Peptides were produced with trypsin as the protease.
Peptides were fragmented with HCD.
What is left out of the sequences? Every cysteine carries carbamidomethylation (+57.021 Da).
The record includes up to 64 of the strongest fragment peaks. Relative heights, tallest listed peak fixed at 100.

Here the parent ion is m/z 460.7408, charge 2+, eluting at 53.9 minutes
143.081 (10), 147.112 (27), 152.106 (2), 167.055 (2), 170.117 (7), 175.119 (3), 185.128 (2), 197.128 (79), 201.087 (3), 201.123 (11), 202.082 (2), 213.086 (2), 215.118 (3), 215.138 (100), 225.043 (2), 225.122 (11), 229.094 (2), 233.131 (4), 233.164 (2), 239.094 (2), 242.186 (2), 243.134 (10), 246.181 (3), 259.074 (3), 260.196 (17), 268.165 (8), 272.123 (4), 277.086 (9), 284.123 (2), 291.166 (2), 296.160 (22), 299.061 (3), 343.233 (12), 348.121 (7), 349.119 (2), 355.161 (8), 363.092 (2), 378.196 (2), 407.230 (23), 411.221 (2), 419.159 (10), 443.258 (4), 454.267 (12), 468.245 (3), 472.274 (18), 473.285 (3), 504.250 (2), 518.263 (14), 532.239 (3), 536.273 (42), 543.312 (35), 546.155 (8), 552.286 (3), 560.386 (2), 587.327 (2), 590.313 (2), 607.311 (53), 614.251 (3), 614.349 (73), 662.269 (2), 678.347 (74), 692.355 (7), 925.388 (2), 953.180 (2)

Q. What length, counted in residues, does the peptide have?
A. Residues: 8.

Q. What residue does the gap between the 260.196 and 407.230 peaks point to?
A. The observed gap, 147.034, agrees with the residue mass of methionine (M) with oxidation, 147.035.

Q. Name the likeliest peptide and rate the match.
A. EIAAEM[+15.9949]LK (99%)

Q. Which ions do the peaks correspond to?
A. [(215.14, "a2"), (678.35, "y6"), (614.35, "y6-CH4SO"), (607.31, "y5"), (536.27, "y4"), (543.31, "y5-CH4SO"), (147.11, "y1"), (407.23, "y3"), (296.16, "b3-H2O"), (472.27, "y4-CH4SO"), (260.20, "y2"), (518.26, "y4-H2O"), (343.23, "y3-CH4SO"), (225.12, "b2-H2O"), (243.13, "b2"), (143.08, "int(AA)"), (419.16, "int(AAEM[+15.9949])"), (277.09, "int(EM[+15.9949])"), (348.12, "int(AEM[+15.9949])"), (272.12, "int(AAE)"), (259.07, "int(EM[+15.9949]-H2O)"), (201.09, "int(AE)"), (242.19, "y2-H2O"), (185.13, "int(IA)")]